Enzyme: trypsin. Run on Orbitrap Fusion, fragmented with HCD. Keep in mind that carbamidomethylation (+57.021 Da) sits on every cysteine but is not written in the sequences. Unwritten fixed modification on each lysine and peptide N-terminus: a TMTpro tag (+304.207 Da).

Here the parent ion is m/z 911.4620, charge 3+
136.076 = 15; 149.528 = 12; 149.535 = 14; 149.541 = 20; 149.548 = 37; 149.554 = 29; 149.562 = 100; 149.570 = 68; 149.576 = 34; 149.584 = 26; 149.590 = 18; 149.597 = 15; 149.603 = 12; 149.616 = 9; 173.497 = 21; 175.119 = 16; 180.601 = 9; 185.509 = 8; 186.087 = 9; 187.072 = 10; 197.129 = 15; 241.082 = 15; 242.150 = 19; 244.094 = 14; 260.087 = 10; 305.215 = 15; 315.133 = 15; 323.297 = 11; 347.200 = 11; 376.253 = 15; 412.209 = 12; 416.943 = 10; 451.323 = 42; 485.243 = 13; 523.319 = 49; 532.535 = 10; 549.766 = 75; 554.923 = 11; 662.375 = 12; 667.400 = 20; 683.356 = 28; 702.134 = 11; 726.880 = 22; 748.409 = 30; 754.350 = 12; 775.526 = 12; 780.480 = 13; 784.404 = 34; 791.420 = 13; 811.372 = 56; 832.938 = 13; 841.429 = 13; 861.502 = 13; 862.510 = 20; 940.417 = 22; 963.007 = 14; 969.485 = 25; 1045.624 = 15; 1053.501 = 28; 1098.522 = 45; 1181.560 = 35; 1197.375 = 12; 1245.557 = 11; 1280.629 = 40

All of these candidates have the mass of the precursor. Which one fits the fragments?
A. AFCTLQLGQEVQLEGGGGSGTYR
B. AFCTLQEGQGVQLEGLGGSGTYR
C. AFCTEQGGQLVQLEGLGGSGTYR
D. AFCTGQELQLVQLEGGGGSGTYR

Which one? D, AFCTGQELQLVQLEGGGGSGTYR.

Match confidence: secure, 99%
Peaks accounted for: 811.372 y9 | 523.319 b2 | 1098.522 b7 | 1280.629 y13 | 1181.560 y12 | 784.404 b4 | 683.356 b3 | 1053.501 y11 | 969.485 b6 | 940.417 y10 | 175.119 y1 | 376.253 b1 | 136.076 imm(Y) | 315.133 int. GQE | 305.215 intact tag | 244.094 int. EGG | 841.429 b5 | 754.350 y8